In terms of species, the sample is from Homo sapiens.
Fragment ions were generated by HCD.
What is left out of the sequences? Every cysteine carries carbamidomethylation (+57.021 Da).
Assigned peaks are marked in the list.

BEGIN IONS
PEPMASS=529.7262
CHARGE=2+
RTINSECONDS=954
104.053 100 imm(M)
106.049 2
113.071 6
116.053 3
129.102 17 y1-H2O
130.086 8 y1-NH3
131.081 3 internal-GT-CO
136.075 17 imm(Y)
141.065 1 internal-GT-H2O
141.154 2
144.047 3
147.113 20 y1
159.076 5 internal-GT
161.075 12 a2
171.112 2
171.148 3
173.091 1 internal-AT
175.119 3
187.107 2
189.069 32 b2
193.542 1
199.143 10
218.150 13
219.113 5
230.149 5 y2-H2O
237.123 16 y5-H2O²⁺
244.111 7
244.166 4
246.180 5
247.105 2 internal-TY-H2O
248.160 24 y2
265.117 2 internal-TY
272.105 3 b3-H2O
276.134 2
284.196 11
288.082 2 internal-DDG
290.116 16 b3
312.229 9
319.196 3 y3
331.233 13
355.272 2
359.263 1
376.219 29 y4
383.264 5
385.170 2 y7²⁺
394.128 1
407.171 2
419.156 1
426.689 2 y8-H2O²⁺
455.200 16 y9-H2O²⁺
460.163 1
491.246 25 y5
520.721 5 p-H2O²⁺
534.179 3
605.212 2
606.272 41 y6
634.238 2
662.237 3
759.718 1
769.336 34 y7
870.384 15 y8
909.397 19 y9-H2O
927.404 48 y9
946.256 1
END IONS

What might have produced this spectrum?
MGTYDDGATK
Confidence: high

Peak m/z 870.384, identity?
The ion y8 accounts for m/z 870.384: the last 8 residues (TYDDGATK), charge 1+.

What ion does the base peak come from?
Ion imm(M) is the peak at m/z 104.053: the immonium ion of methionine.

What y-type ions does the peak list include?
y1, y2, y3, y4, y5, y6, y7, y8 and y9.

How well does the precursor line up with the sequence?
The theoretical value, m/z 529.7266, yields a relative error of -0.7 ppm.